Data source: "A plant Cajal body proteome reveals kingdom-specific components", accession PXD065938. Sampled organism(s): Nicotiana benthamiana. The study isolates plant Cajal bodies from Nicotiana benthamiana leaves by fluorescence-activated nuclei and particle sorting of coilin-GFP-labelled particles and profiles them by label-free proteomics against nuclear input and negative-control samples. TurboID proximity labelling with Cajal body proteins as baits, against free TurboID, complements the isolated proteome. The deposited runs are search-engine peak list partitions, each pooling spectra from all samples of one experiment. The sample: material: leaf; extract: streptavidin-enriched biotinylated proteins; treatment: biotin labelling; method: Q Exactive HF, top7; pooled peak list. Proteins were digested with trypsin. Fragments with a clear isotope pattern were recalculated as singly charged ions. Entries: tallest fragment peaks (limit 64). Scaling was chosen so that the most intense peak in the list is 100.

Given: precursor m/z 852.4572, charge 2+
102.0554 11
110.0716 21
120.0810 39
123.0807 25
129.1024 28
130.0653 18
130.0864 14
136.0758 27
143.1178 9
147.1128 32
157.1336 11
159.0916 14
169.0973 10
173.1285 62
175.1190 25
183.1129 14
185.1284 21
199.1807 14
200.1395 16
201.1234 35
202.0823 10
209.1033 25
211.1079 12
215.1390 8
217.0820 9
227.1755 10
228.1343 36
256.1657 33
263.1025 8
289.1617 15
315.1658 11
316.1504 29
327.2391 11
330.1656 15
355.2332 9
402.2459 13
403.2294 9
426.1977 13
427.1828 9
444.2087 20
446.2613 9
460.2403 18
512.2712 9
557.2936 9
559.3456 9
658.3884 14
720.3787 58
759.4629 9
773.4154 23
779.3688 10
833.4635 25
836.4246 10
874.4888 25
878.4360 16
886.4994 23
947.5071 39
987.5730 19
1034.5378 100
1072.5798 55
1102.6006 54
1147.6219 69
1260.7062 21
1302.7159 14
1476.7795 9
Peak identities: none
Assignment: none found
Neutral mass: 1702.900 Da